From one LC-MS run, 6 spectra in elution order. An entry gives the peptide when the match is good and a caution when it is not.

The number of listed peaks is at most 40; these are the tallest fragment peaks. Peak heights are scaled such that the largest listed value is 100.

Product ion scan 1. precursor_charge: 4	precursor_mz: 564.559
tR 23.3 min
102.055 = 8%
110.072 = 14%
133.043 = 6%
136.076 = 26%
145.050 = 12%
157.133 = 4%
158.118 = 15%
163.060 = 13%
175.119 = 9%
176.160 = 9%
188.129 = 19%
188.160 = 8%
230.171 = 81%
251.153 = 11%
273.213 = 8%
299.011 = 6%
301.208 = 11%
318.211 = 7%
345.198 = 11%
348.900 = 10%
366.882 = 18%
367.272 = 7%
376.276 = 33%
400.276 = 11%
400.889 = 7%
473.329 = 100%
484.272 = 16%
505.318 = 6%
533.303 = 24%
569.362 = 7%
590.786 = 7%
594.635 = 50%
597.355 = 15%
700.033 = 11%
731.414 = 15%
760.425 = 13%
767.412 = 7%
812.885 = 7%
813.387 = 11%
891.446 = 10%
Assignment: (tmt)-DRLYC(cam)ENEK(tmt)DPK(tmt) picked at isotope +1 (prob. 80%); alternatively another sequence or form (prob. 20%)
Assignments:
| m/z | ion |
|---|---|
| 376.276 | y1 |
| 473.329 | y2 |
| 345.198 | b1 |
| 251.153 | b2++ |
| 590.786 | b7++ |
| 891.446 | b10++ |
| 594.635 | b10+++ |
| 484.272 | b2-NH3 |
| 597.355 | b3-NH3 |
| 760.425 | b4-NH3 |
| 102.055 | E immonium |
| 133.043 | C(cam) immonium |
| 136.076 | Y immonium |
| 230.171 | whole tag |

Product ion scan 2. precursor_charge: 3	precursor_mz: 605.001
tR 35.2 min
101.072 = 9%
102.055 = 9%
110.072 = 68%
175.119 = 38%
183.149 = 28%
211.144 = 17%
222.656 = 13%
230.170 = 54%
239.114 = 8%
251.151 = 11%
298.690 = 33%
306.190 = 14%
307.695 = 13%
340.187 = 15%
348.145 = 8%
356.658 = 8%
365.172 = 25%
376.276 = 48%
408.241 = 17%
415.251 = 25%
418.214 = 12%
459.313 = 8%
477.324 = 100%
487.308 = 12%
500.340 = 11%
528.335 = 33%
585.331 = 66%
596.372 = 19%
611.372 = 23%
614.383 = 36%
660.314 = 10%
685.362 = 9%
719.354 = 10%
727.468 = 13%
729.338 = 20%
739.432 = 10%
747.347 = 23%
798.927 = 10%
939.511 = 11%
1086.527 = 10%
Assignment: no peptide assigned

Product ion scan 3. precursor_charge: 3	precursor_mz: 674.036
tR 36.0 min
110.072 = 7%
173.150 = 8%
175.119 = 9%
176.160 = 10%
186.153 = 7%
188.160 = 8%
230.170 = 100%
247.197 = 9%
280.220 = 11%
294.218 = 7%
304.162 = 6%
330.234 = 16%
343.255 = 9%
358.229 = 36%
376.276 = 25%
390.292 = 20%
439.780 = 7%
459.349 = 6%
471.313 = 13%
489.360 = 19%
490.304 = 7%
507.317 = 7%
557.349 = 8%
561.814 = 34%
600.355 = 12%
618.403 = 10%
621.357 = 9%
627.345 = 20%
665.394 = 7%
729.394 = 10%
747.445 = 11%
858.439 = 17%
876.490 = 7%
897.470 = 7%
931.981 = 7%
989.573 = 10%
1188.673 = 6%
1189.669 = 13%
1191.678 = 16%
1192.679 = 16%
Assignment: (tmt)-K(tmt)YQEDFENMK(tmt) picked at isotope +1 (prob. 99%)
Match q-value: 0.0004
Assignments:
| m/z | ion |
|---|---|
| 376.276 | y1 |
| 507.317 | y2 |
| 621.357 | y3 |
| 897.470 | y5 |
| 294.218 | b1++ |
| 439.780 | b3++ |
| 561.814 | b5++ |
| 230.170 | whole tag |

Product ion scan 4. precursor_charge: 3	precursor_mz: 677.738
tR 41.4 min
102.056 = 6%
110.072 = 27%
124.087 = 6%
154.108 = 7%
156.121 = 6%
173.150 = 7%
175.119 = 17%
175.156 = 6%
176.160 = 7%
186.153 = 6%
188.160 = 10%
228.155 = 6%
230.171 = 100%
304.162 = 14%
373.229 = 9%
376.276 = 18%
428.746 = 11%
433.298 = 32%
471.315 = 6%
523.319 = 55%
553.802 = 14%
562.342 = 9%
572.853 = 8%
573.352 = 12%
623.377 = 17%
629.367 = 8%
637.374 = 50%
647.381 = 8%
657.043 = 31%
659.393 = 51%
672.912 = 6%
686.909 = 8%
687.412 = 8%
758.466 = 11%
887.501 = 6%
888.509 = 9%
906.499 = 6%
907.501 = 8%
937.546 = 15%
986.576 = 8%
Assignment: (tmt)-E(me)SLK(tmt)DVEVPEGK(tmt) (prob. 90%)
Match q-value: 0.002
Source protein: Obscurin (Obscn, A2AAJ9)
Species: Mus musculus
Assignments:
| m/z | ion |
|---|---|
| 376.276 | y1 |
| 433.298 | y2 |
| 562.342 | y3 |
| 659.393 | y4 |
| 758.466 | y5 |
| 887.501 | y6 |
| 986.576 | y7 |
| 373.229 | b1 |
| 523.319 | b5++ |
| 572.853 | b6++ |
| 637.374 | b7++ |
| 686.909 | b8++ |
| 102.056 | E immonium |
| 230.171 | whole tag |
| 687.412 | b8++ iso1 |

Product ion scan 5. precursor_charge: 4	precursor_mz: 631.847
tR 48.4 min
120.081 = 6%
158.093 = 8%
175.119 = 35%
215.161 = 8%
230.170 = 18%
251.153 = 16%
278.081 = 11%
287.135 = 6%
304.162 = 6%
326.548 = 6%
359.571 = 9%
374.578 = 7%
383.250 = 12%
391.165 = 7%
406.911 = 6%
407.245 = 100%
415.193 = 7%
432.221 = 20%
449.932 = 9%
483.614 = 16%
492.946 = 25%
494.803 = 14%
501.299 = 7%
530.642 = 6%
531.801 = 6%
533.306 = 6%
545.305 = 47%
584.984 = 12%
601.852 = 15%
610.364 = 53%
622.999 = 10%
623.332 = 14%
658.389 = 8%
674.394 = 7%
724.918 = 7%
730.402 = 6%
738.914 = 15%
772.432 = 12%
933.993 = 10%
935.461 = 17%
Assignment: (tmt)-RDFK(tmt)VDQEIM(diox)NIIQER (prob. 90%)
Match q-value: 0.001
Source protein: NADH dehydrogenase [ubiquinone] 1 beta subcomplex subunit 10 (Ndufb10, Q9DCS9)
Species: Mus musculus
Assignments:
| m/z | ion |
|---|---|
| 175.119 | y1 |
| 304.162 | y2 |
| 432.221 | y3 |
| 545.305 | y4 |
| 658.389 | y5 |
| 772.432 | y6 |
| 935.461 | y7 |
| 501.299 | b2 |
| 251.153 | b2++ |
| 610.364 | b6++ |
| 407.245 | b6+++ |
| 674.394 | b7++ |
| 449.932 | b7+++ |
| 738.914 | b8++ |
| 492.946 | b8+++ |
| 530.642 | b9+++ |
| 584.984 | b10+++ |
| 933.993 | b11++ |
| 622.999 | b11+++ |
| 158.093 | y1-NH3 |
| 287.135 | y2-NH3 |
| 415.193 | y3-NH3 |
| 494.803 | b4-NH3++ |
| 601.852 | b6-NH3++ |
| 730.402 | b8-NH3++ |
| 278.081 | int M(diox)N |
| 391.165 | int IM(diox)N |
| 120.081 | F immonium |
| 230.170 | whole tag |
| 623.332 | b11+++ iso1 |

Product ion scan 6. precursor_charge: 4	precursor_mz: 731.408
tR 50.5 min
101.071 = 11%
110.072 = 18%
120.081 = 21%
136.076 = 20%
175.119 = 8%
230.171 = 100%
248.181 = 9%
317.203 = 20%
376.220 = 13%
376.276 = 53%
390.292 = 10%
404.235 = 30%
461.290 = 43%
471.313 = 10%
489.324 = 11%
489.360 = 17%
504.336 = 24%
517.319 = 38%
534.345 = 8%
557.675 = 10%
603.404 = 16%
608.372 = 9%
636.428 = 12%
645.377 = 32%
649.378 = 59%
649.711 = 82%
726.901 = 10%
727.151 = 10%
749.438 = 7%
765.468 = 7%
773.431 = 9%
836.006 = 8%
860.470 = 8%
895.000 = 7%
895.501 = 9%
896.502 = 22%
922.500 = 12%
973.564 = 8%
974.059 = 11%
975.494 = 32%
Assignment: (tmt)-SSLQQSDFEYK(tmt)LDREFLK(tmt) picked at isotope +2 (prob. 99%)
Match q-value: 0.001
Source protein: Nebulin (Neb, A0A571BF58)
Species: Mus musculus
Assignments:
| m/z | ion |
|---|---|
| 376.276 | y1 |
| 489.360 | y2 |
| 636.428 | y3 |
| 765.468 | y4 |
| 461.290 | y5++ |
| 973.564 | y11++ |
| 649.378 | y11+++ |
| 317.203 | b1 |
| 404.235 | b2 |
| 517.319 | b3 |
| 645.377 | b4 |
| 773.431 | b5 |
| 860.470 | b6 |
| 975.494 | b7 |
| 489.324 | a3 |
| 749.438 | int YK(tmt)LD |
| 101.071 | Q immonium |
| 120.081 | F immonium |
| 136.076 | Y immonium |
| 230.171 | whole tag |
| 649.711 | y11+++ iso1 |
| 974.059 | y11++ iso1 |

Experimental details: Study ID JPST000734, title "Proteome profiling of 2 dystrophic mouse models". The origin of the sample is Mus musculus. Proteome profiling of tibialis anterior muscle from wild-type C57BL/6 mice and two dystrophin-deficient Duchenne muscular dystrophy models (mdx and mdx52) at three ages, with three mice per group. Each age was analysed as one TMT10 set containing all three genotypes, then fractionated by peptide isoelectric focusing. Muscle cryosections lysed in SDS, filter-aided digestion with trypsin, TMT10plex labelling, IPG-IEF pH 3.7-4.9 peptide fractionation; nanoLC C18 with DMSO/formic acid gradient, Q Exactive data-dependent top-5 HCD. Sample conditions: strain: C57BL/6 background; material: tibialis anterior muscle; health: mixed: healthy and Duchenne muscular dystrophy models; time: 16 weeks of age; multiplexed genotypes: wild type, mdx, mdx52 (3 mice each); fraction: IEF fraction 70. The proteins underwent trypsin digestion. Instrument = Q Exactive; fragmentation = HCD.